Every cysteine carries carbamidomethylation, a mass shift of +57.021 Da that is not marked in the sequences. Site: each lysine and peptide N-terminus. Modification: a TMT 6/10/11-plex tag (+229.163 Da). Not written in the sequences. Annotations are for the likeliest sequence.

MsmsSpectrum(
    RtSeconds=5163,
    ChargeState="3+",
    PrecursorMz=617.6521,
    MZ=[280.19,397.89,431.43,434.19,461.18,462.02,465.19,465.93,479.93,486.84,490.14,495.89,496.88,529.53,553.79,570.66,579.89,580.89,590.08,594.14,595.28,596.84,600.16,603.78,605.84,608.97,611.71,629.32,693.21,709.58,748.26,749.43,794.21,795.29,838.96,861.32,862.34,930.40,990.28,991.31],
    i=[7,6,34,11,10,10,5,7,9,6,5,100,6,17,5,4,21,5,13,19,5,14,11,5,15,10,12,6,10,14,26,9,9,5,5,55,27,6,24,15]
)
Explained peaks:
y5	594.14
y6	693.21
y7	794.21
y9	990.28
y9 2+	495.89
b5	748.26
b6	861.32
b6 2+	431.43
b7 2+	479.93
b8 2+	529.53
b9 2+	579.89
b10 2+	629.32
b14 2+	838.96
b9-H2O 2+	570.66
b2 or y4	434.19
b11 2+ or y13 2+	709.58
prec-H2O 3+	611.71
y5 M+1	595.28
b5 M+1	749.43
b6 M+1	862.34
y9 M+1	991.31
Putative peptide: GFWAGLPVTVCGDSR
Chance of being right: 0.99
Modifications: only the fixed ones
Formula: C80[13C]4H128N21[15N]O23S
Monoisotopic mass: 1849.9348 Da
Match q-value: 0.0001
From protein: Glypican-2 (Gpc2, Q8BKV1)
Organism: Mus musculus
Stretches of unproven order: G1-G5, C11-S14

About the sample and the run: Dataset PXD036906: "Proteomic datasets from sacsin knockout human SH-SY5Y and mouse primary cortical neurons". Sample species: Mus musculus. Proteins were digested with trypsin. Acquired with CID fragmentation. Fragment m/z values are accurate only to about 0.5.